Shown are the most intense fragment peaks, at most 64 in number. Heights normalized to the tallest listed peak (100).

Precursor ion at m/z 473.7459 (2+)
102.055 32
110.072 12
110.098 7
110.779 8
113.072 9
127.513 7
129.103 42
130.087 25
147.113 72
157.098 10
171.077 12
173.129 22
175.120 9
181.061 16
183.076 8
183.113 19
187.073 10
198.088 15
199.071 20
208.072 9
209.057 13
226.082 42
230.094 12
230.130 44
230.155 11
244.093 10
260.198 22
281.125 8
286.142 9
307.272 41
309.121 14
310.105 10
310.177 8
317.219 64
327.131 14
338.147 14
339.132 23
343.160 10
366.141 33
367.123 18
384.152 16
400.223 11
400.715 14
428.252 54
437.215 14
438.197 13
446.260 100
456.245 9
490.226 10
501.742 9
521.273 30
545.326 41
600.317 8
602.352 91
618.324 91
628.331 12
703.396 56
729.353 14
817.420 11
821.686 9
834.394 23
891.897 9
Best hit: ENTGVEGLK
Reliability: almost certain
PTMs: none; Monoisotopic mass: 945.4767 Da; Precursor error: +0.6 ppm; Share of listed intensity explained: 52%; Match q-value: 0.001; Neutral mass: 945.477 Da
What each peak is: 102.055 a1, 129.103 y1-H2O, 130.087 y1-NH3, 147.113 y1, 157.098 int GV, 187.073 int EG, 226.082 b2-H2O, 244.093 b2, 260.198 y2, 286.142 int GVE, 317.219 y3, 327.131 b3-H2O, 343.160 int GVEG, 384.152 b4-H2O, 400.223 y8-H2O++, 400.715 y8-NH3++, 428.252 y4-H2O, 446.260 y4, 545.326 y5, 602.352 y6, 703.396 y7

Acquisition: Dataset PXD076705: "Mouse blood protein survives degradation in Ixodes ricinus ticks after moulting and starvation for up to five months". Biological source: Ixodes ricinus. Proteins were subjected to digestion with trypsin. The peptide ions were fragmented by HCD; the mass spectrometer was Q Exactive HF.